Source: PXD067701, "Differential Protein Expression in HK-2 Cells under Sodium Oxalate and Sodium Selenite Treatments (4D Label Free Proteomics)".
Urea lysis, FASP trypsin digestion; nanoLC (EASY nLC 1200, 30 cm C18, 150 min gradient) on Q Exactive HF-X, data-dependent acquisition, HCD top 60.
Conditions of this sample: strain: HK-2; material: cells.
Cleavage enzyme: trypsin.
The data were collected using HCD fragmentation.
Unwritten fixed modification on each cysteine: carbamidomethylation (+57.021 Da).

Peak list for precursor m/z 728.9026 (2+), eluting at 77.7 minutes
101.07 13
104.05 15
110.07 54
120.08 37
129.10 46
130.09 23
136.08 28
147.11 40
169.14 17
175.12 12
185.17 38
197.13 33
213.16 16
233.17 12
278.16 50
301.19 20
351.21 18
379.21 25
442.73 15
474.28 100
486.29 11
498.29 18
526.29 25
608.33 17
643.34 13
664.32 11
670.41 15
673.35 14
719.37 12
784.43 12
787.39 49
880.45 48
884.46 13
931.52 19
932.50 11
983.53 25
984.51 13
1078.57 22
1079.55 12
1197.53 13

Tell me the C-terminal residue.
That is lysine (K).

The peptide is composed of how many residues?
It has 13 residues.

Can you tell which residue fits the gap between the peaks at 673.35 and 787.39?
The gap equals 114.04 and corresponds to asparagine (N), which has a residue mass of 114.04.

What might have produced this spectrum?
AGLHFFNPVPVMK
Est. probability: 99%
Alternatives: none close

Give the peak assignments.
y4 (474.28), immonium H (110.07), y2 (278.16), b7 (787.39), y1-H2O (129.10), y1 (147.11), immonium F (120.08), int(PV) (197.13), b9 (983.53), b5 (526.29), b4 (379.21), y1-NH3 (130.09), y9 (1078.57), y8 (931.52), a5 (498.29), int(PV-CO) (169.14), y10++ (608.33), b8++ (442.73), y6 (670.41), immonium M (104.05), b6 (673.35), b8 (884.46), a2 (101.07)

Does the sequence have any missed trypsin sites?
No.

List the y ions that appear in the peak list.
y1, y2, y4, y6, y8, y9 and y10.

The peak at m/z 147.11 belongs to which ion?
You are looking at y1 at m/z 147.11, which corresponds to the last residue (K), charge 1+.